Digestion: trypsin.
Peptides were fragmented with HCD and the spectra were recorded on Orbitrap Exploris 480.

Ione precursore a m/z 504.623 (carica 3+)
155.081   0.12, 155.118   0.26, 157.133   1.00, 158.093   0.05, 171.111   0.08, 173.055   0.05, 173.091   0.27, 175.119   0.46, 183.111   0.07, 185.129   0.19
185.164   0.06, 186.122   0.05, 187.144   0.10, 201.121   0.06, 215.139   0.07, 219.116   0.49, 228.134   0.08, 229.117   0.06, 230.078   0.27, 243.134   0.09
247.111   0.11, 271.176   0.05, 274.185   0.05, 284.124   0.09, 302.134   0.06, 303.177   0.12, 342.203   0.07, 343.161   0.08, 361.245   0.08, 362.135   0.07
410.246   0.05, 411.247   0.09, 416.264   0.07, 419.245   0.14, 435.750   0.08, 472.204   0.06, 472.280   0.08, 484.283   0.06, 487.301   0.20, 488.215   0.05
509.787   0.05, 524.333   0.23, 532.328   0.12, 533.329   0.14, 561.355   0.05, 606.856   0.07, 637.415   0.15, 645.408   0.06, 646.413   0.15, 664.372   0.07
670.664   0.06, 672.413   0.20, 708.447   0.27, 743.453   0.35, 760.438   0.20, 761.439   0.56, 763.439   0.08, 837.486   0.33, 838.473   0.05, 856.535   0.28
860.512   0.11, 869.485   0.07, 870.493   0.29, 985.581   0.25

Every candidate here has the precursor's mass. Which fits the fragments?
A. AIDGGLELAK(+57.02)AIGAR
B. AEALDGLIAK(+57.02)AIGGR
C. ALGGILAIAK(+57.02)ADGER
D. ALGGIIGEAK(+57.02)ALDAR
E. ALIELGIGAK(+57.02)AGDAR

Answer: A
Matched b and y ions stand at 11 for A, 1 for B, 3 for C, 4 for D and 3 for E.

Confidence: fairly confident, 90%
Annotated peaks:
* 157.13 = a2
* 175.12 = y1
* 743.45 = y7
* 856.54 = y8
* 230.08 = int(DGG)
* 985.58 = y9
* 672.41 = y6
* 487.30 = y5
* 185.13 = b2
* 303.18 = y3
* 343.16 = int(IDGG)
* 228.13 = int(GGL)
* 606.86 = y12^2
* 664.37 = y13^2
* 416.26 = y4
* 484.28 = y9-H2O^2
* 158.09 = y1-NH3